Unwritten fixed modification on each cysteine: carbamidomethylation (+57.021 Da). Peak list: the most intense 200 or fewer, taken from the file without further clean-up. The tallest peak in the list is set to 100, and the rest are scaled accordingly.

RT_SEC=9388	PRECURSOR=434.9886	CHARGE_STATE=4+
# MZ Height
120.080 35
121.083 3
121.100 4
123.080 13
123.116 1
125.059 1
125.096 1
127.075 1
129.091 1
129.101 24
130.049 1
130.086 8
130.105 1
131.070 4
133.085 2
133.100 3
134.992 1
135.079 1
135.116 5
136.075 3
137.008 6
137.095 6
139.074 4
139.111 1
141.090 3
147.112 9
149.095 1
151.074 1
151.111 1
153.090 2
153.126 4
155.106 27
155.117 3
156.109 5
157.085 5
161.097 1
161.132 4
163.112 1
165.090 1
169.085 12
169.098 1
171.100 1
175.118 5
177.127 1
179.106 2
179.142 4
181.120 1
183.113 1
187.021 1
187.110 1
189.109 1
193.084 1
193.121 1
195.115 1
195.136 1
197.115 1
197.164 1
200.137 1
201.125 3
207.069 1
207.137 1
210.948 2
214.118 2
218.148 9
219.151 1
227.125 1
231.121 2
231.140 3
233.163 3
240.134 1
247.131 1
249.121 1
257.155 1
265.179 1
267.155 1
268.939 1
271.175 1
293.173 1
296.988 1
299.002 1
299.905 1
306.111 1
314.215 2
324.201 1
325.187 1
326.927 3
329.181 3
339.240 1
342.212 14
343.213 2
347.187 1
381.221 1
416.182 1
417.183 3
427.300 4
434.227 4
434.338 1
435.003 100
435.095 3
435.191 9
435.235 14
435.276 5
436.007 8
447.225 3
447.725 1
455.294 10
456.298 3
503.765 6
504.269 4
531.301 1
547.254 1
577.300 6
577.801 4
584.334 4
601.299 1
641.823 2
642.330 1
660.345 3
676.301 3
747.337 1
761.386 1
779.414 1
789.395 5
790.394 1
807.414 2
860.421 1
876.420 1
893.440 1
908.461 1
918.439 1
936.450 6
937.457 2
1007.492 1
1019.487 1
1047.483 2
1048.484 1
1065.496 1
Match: KAAALEFLNRFEEAK
How sure: 99%
Calculated monoisotopic mass: 1735.9257 Da; Share of listed intensity explained: 32%; Bonds covered: 10 of 14; Precursor neutral mass: 1735.925 Da; Residues the ladder does not order: K1-A2, N9-E12
Peak labels: immonium F = 120.080; immonium F isotope = 121.083; y1-H2O = 129.101; y1-NH3 = 130.086; y1-H2O isotope = 130.105; y1 = 147.112; b2-NH3 = 183.113; b2 = 200.137; y2-NH3 = 201.125; internal AAA = 214.118; y2 = 218.148; y2 isotope = 219.151; b3 = 271.175; a4 = 314.215; b4-H2O = 324.201; b4-NH3 = 325.187; y3-H2O = 329.181; b4 = 342.212; b4 isotope = 343.213; y3 = 347.187; a5 = 427.300; y7^2 = 447.225; y7^2 isotope = 447.725; b5 = 455.294; b5 isotope = 456.298; y8^2 = 503.765; y8^2 isotope = 504.269; internal FLNR = 531.301; y9^2 = 577.300; y9^2 isotope = 577.801; b6 = 584.334; y10^2 = 641.823; y10^2 isotope = 642.330; y6-H2O = 761.386; y7-NH3 = 876.420; y7 = 893.440

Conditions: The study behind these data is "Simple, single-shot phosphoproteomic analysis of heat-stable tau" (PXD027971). Species listed for the study: Macaca mulatta and Rattus norvegicus. The protease here was trypsin. The data come from Q Exactive.